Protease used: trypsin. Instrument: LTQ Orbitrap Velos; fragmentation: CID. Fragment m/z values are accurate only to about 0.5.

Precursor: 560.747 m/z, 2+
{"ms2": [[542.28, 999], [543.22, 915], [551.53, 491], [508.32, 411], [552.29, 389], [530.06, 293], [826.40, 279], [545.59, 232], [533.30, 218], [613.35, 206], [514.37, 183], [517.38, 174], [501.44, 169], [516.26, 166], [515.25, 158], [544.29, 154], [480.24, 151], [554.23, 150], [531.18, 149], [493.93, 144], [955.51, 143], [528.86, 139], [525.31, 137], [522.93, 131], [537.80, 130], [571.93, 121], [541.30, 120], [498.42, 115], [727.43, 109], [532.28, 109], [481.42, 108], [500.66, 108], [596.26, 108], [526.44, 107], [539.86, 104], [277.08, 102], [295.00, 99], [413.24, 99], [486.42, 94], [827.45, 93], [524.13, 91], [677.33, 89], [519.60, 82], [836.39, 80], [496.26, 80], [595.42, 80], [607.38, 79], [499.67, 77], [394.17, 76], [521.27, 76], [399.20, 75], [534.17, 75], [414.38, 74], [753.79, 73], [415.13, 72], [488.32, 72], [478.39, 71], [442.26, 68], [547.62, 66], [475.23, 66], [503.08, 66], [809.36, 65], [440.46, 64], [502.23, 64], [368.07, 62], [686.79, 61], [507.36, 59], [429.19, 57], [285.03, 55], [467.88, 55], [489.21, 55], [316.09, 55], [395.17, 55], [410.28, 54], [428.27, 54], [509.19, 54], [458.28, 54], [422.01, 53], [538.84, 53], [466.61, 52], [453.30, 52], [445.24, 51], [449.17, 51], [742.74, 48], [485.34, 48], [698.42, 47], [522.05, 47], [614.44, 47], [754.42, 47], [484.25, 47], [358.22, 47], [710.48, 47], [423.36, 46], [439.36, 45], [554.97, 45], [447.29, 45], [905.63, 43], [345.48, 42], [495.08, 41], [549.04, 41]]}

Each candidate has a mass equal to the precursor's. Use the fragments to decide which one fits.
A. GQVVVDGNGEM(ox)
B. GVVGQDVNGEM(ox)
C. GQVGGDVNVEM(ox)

GQVGGDVNVEM(ox) (C). Matches among the b and y ions: 7 for A, 4 for B and 12 for C.

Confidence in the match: 0.99
Ion assignments: y2 = 295.00, y3 = 394.17, y4 = 508.32, y5 = 607.38, y8 = 836.39, b5 = 399.20, b6 = 514.37, b7 = 613.35, b8 = 727.43, b9 = 826.40, b10 = 955.51, b6-H2O = 496.26, b7-H2O = 595.42, b7-NH3 = 596.26, b9-NH3 = 809.36, p-H2O^2 = 551.53, y4+i = 509.19, b7+i = 614.44, b9+i = 827.45